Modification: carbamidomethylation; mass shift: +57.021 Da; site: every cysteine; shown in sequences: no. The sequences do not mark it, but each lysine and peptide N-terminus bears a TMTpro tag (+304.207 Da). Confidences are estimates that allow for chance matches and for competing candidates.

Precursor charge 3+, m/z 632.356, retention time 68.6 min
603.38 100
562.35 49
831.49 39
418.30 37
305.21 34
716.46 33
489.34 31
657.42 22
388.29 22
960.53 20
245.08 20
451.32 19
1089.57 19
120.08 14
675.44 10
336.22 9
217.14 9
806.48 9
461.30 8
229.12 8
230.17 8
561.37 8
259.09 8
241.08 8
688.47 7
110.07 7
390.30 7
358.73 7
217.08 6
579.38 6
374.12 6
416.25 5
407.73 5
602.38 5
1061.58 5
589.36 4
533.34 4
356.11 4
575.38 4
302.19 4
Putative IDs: {"LANIDEEMLQ(-17.03)K": "long shot"}
Peak identities:
- 451.32: y1 +K
- 562.35: y2 +Q(-17.03)
- 675.44: y3 +L
- 806.48: y4 +M
- 418.30: b1 +L
- 489.34: b2 +A
- 603.38: b3 +N
- 716.46: b4 +I
- 831.49: b5 +D
- 960.53: b6 +E
- 1089.57: b7 +E
- 657.42: y3-H2O
- 390.30: a1
- 575.38: a3
- 688.47: a4
- 1061.58: a7
- 217.08: int DE-CO
- 229.12: int ID
- 241.08: int EE-H2O
- 245.08: int DE
- 259.09: int EE
- 356.11: int DEE-H2O
- 374.12: int DEE
- 305.21: whole tag

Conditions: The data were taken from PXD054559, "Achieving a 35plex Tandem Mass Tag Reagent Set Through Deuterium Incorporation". Sample: Homo sapiens. Recorded for this sample: material: cells. The sample was digested using trypsin. Fragmentation was carried out by HCD.